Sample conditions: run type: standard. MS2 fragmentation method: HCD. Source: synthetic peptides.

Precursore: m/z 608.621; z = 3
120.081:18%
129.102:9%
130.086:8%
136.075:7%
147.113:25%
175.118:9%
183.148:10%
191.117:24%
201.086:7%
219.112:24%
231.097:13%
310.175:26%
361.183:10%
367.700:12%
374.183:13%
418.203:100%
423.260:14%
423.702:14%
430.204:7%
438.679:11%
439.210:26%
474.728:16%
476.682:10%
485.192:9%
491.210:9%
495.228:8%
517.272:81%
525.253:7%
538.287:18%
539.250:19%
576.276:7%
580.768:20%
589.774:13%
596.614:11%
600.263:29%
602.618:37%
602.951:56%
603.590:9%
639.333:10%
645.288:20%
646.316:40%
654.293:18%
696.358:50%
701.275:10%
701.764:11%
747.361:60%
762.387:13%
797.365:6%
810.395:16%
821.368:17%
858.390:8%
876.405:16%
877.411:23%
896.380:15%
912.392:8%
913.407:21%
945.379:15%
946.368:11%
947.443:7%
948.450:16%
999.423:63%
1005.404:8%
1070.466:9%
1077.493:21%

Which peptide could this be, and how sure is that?
AGTHQGPLDAETEVGADR
Estimated probability: 99%

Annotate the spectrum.
175.118 = y1, 201.086 = internal AE, 231.097 = internal ET, 361.183 = y3, 374.183 = y7^2+, 418.203 = y4, 430.204 = b9-H2O^2+, 439.210 = b9^2+, 474.728 = b10^2+, 495.228 = b5, 517.272 = y5, 539.250 = b11^2+, 580.768 = b12-H2O^2+, 589.774 = b12^2+, 602.618 = p-H2O^3+, 602.951 = p-H2O^3+ iso1, 645.288 = b13-H2O^2+, 646.316 = y6, 654.293 = b13^2+, 747.361 = y7, 762.387 = b8, 858.390 = y8-H2O, 876.405 = y8, 877.411 = b9, 947.443 = y9, 948.450 = b10, 1077.493 = b11

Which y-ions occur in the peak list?
y1, y3, y4, y5, y6, y7, y8 and y9.

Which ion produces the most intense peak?
m/z 418.203: y4, the last 4 residues (GADR), charge 1+.

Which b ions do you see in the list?
b5, b8, b9, b10, b11, b12 and b13.